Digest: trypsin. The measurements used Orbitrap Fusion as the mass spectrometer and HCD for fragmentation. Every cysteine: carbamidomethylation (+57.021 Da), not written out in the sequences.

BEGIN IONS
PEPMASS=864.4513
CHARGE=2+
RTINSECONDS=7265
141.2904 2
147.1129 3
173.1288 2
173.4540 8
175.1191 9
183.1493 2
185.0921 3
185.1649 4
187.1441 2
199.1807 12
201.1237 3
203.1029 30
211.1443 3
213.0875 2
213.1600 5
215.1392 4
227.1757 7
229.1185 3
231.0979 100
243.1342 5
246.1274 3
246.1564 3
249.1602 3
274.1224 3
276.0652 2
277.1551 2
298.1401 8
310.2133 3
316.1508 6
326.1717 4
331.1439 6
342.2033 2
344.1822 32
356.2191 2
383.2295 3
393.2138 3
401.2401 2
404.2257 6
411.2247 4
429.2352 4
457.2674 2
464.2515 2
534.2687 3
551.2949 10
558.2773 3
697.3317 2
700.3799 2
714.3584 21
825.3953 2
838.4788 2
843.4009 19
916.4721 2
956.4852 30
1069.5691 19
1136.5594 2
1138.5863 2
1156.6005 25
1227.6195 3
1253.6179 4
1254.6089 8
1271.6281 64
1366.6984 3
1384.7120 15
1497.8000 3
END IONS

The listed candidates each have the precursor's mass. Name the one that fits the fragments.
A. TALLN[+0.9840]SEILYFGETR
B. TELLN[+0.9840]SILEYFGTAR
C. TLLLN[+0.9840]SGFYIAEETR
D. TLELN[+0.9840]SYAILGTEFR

Option B: TELLN[+0.9840]SILEYFGTAR.

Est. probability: 99%
Assigned peaks: 173.13 (internal-SI-CO), 175.12 (y(1)), 199.18 (internal-LL-CO), 201.12 (internal-SI), 203.10 (a(2)), 213.09 (b(2)-H2O), 215.14 (internal-EL-CO), 227.18 (internal-LL), 229.12 (internal-LN[+0.9840]), 231.10 (b(2)), 243.13 (internal-EL), 246.16 (y(2)), 298.14 (internal-LN[+0.9840]S-H2O), 316.15 (internal-LN[+0.9840]S), 326.17 (b(3)-H2O), 342.20 (internal-LLN[+0.9840]), 344.18 (b(3)), 356.22 (internal-ELL), 404.23 (y(4)), 429.24 (internal-LLN[+0.9840]S), 457.27 (b(4)), 534.27 (y(5)-NH3), 551.29 (y(5)), 697.33 (y(6)-NH3), 714.36 (y(6)), 825.40 (y(7)-H2O), 843.40 (y(7)), 956.49 (y(8)), 1069.57 (y(9)), 1138.59 (y(10)-H2O), 1156.60 (y(10)), 1253.62 (y(11)-H2O), 1254.61 (y(11)-NH3), 1271.63 (y(11)), 1366.70 (y(12)-H2O), 1384.71 (y(12)), 1497.80 (y(13))